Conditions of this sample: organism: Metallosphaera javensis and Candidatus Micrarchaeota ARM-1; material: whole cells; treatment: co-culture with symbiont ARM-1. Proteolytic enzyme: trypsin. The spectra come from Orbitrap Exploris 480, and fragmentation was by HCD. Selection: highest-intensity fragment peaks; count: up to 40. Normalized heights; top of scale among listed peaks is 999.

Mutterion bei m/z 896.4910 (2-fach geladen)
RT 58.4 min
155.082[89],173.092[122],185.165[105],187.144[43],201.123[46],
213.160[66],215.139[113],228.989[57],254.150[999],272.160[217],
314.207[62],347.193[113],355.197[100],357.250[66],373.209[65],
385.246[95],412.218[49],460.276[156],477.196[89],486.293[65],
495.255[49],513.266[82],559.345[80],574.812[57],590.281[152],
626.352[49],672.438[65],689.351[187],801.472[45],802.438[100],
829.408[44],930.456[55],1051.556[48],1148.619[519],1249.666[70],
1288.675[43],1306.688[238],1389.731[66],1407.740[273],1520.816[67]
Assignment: ATVITGTPSYELVIAEK
Posterior probability: 99%
Chemical formula: C81H134N18O27
Calculated monoisotopic mass: 1790.9666 Da
Precursor mass error: +0.5 ppm
Share of listed intensity explained: 87%
Bond coverage: 10 of 16
Residues the ladder does not order: A1-T2, P8-Y10, E11-L12, A15-K17
Ions assigned: 155.082 is b2-H2O, 173.092 is b2, 185.165 is internal-VI-CO, 187.144 is internal-IT-CO, 201.123 is internal-TV, 213.160 is internal-VI, 215.139 is internal-IT, 254.150 is b3-H2O, 272.160 is b3, 314.207 is internal-TVI, 347.193 is y3, 357.250 is a4, 373.209 is internal-ITGT, 385.246 is b4, 460.276 is y4, 477.196 is internal-PSYE, 486.293 is b5, 559.345 is y5, 574.812 is y10^2, 590.281 is internal-PSYEL, 626.352 is b7-H2O, 689.351 is internal-PSYELV, 801.472 is y7, 1148.619 is y10, 1249.666 is y11, 1288.675 is y12-H2O, 1306.688 is y12, 1389.731 is y13-H2O, 1407.740 is y13, 1520.816 is y14